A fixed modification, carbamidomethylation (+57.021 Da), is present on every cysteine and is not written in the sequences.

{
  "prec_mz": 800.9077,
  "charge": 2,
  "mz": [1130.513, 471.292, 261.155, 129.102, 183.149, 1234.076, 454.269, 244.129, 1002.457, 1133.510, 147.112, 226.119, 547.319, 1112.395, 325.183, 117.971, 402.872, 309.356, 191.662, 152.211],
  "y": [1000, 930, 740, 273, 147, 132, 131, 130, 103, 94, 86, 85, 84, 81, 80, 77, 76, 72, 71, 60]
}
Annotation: 147.112 y1 | 261.155 y2 | 471.292 y4 | 1002.457 b9 | 1130.513 b10 | 129.102 y1-H2O | 244.129 y2-NH3 | 454.269 y4-NH3 | 226.119 int(QP)
Suggested sequence: DSGNRFPEVQPINK, fairly high, 90%
Modifications: none
Error: +0.2 ppm
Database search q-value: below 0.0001
Protein: 2,3-bisphosphoglycerate-independent phosphoglycerate mutase (apgM, A0A060HI05)
Measured neutral mass: 1599.801 Da
Order taken from the database: D1-V9, P11-I12

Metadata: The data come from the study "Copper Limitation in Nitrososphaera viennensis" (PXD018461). Source species: Nitrososphaera viennensis EN76. Experimental condition: strain: EN76; material: cells; treatment: copper limitation (TETA chelator); time: 13 days; extract: TRIzol protein extract. The proteins had been digested by trypsin. Instrument used: Q Exactive Plus. The software merged each recognised isotope cluster into one peak at charge 1.